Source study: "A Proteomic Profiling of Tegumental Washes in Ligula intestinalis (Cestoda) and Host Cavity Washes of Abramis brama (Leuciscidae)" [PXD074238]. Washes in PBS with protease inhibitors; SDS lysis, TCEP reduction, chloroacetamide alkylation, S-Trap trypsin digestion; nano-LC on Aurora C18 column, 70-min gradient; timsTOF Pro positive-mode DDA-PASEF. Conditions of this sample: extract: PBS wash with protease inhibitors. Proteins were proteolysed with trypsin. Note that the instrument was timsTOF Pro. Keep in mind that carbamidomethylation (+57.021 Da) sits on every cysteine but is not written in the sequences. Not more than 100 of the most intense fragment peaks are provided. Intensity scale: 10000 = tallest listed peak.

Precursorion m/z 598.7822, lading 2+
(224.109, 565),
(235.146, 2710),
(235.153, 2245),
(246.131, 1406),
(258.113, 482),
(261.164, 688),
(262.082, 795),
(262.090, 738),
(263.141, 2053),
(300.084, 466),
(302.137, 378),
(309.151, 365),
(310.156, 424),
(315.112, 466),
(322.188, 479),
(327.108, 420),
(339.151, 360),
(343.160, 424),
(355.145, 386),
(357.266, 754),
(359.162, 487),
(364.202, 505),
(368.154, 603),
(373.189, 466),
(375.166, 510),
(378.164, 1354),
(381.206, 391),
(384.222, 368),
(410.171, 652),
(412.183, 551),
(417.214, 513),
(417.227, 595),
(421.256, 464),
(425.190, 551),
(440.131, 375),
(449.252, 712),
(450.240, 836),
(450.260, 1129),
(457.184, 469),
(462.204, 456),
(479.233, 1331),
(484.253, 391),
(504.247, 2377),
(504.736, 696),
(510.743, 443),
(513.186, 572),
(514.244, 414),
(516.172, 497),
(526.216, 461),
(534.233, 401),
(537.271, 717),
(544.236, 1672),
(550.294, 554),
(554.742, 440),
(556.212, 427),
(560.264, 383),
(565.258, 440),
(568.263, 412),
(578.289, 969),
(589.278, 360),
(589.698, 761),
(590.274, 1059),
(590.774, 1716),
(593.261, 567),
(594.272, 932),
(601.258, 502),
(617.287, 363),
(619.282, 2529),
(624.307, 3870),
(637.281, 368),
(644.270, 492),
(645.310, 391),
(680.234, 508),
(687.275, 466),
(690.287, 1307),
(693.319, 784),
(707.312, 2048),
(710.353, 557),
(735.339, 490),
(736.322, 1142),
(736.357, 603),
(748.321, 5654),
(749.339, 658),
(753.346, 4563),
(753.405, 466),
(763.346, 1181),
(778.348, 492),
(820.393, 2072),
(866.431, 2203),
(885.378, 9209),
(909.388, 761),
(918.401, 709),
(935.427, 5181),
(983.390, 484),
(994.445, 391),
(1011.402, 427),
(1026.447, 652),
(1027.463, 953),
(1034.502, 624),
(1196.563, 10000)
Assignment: (fo)-LGIHEDSQNR
Match confidence: very low, 30%
Lower-ranked matches: none of these [moderate, 70%]
Fragment ions: y3 at 417.214, a4 at 421.256, b4 at 449.252, y4 at 504.247, a5 at 550.294, b5 at 578.289, prec-NH3++ at 590.274, y5-H2O at 601.258, y5 at 619.282, b6 at 693.319, y6 at 748.321, y7 at 885.378, prec at 1196.563